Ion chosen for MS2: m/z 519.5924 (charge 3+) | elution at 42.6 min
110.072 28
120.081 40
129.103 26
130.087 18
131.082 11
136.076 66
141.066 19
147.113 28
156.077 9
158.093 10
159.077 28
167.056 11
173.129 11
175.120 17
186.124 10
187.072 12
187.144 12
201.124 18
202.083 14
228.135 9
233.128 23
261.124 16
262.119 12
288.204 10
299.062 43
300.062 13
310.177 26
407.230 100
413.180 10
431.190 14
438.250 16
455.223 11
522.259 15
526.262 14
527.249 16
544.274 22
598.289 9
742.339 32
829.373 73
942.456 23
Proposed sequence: ASASNLAISGYDPYK
Reliability: 99%
Alternatives: -
Formula: C69H105N17O24; Theoretical neutral mass: 1555.7518 Da; Mass error: +2.3 ppm; Matched intensity: 71%; Cleavages seen: 10 of 14; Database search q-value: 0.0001
Peak assignments: 129.103 [y1-H2O], 130.087 [y1-NH3], 131.082 [a2], 136.076 [imm Y], 141.066 [b2-H2O], 147.113 [y1], 159.077 [b2], 173.129 [internal IS-CO], 201.124 [internal IS], 202.083 [internal SN], 228.135 [internal NL], 233.128 [internal PY-CO], 261.124 [internal PY], 310.177 [y2], 407.230 [y3], 413.180 [b5-H2O], 431.190 [b5], 522.259 [y4], 526.262 [b6-H2O], 527.249 [b6-NH3], 544.274 [b6], 598.289 [b7-NH3], 742.339 [y6], 829.373 [y7], 942.456 [y8]

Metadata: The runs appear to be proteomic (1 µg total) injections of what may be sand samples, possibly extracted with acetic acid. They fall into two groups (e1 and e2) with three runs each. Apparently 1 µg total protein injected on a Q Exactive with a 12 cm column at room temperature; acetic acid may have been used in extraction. Proteins were subjected to digestion with trypsin. The technique used to fragment the peptides was HCD.